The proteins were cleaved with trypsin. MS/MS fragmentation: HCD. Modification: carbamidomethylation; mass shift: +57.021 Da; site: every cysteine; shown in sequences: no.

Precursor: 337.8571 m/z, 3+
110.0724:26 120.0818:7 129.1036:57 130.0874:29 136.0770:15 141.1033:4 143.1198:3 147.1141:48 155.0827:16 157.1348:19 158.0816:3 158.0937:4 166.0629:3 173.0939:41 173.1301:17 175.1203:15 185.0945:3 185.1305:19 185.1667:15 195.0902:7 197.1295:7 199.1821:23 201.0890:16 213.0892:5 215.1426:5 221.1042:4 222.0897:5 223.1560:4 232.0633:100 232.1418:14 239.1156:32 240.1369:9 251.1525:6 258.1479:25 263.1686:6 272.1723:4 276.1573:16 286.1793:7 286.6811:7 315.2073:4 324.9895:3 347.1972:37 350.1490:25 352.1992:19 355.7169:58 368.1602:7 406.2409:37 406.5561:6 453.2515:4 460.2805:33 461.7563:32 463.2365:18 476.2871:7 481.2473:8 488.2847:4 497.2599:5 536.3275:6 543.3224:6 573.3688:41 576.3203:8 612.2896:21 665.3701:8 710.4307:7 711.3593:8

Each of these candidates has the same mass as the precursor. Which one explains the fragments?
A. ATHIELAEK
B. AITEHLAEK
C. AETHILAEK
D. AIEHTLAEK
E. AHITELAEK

C

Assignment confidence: 99%
Annotated peaks:
- immonium H, 110.07
- y1-H2O, 129.10
- y1-NH3, 130.09
- y1, 147.11
- LA-CO internal, 157.13
- a2, 173.09
- LA internal, 185.13
- b2, 201.09
- TH-H2O internal, 221.10
- HI-CO internal, 223.16
- TH internal, 239.12
- HI internal, 251.15
- y2-H2O, 258.15
- y2, 276.16
- y3, 347.20
- ETH-H2O internal, 350.15
- THI internal, 352.20
- y6(2+), 355.72
- ETH internal, 368.16
- y7(2+), 406.24
- y4, 460.28
- y8-H2O(2+), 461.76
- ETHI internal, 481.25
- y5, 573.37
- b6, 665.37
- y6, 710.43